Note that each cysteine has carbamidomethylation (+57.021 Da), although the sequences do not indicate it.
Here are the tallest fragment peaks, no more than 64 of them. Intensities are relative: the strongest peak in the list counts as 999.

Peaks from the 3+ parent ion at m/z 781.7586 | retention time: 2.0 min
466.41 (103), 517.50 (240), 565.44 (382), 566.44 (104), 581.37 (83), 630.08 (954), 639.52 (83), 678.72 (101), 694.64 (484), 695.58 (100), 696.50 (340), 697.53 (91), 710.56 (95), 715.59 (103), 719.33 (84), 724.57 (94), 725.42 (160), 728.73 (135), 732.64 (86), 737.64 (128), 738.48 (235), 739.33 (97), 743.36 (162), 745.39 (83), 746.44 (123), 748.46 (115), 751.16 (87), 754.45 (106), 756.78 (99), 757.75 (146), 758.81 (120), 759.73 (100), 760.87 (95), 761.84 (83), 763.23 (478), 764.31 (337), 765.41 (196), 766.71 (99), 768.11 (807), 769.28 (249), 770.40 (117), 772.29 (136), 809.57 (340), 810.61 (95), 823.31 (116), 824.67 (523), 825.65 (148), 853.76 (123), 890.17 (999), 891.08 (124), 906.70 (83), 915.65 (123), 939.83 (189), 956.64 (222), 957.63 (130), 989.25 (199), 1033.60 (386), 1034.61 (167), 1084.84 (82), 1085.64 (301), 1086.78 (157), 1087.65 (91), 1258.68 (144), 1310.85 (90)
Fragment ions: b5 = 466.41 | y9^2+ = 517.50 | b6 = 565.44 | b6 isotope = 566.44 | y5 = 581.37 | y11^2+ = 630.08 | y12^2+ = 694.64 | b7 = 696.50 | b7 isotope = 697.53 | y13^2+ = 768.11 | b8 = 809.57 | b8 isotope = 810.61 | y14^2+ = 824.67 | y15^2+ = 890.17 | y16^2+ = 939.83 | b9 = 956.64 | b9 isotope = 957.63 | y17^2+ = 989.25 | y9 = 1033.60 | y9 isotope = 1034.61 | b10 = 1085.64 | b10 isotope = 1086.78 | y11 = 1258.68 | b12 = 1310.85
Interpretation: GLPVVVMIFEPQPLELFATDK
Match probability: 0.99
Monoisotopic mass: 2342.2596 Da | Bond coverage: 9 of 20 | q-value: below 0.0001 | Order taken from the database: G1-V4, P11-Q12, P13-L16, F17-K21

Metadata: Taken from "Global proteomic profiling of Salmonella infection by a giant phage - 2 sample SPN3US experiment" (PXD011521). Proteolytic enzyme: trypsin. Instrument | LTQ Orbitrap Velos. Fragment masses are of low resolution, good to about 0.5 m/z.